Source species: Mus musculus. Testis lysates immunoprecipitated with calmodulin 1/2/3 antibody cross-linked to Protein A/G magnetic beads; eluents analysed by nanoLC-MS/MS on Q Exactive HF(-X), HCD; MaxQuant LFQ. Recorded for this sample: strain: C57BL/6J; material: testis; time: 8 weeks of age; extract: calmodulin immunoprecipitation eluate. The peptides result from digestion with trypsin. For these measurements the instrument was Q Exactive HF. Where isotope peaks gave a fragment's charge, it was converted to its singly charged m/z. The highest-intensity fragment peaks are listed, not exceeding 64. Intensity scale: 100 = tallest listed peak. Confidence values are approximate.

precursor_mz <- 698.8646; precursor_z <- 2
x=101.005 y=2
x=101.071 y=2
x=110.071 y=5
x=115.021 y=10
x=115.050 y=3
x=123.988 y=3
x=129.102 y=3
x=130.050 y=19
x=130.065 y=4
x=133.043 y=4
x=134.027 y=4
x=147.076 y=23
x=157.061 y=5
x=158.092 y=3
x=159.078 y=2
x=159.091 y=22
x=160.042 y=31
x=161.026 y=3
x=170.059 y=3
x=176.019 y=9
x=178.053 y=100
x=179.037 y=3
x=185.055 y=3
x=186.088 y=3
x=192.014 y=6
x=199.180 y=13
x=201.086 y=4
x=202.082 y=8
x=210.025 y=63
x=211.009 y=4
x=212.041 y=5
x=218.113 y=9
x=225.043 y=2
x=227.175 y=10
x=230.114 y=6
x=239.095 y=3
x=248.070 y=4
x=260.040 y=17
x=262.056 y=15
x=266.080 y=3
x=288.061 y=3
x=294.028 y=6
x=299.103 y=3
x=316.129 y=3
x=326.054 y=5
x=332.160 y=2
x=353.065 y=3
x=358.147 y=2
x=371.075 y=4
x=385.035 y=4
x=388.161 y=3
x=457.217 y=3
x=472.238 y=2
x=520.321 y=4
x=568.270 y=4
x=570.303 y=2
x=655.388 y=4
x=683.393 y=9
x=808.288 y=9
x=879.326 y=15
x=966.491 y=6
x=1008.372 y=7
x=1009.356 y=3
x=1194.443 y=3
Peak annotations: 147.076: y1; 218.113: y2; 332.160: y3; 227.175: b2; 520.321: b5; 683.393: b6; 966.491: b9; 130.050: y1-NH3; 201.086: y2-NH3; 199.180: a2; 655.388: a6; 101.071: imm Q; 110.071: imm H
Top hit: LLVGHYPEGVNAQ 99%
Mods: none
Monoisotopic mass: 1395.7147 Da
Matched intensity: 20%
Source protein: Espin (Espn, Q9ET47)
Observed mass: 1395.715 Da
Peptide ends: one end was not made by the enzyme
Order not shown by the fragments: V3-H5, P7-G9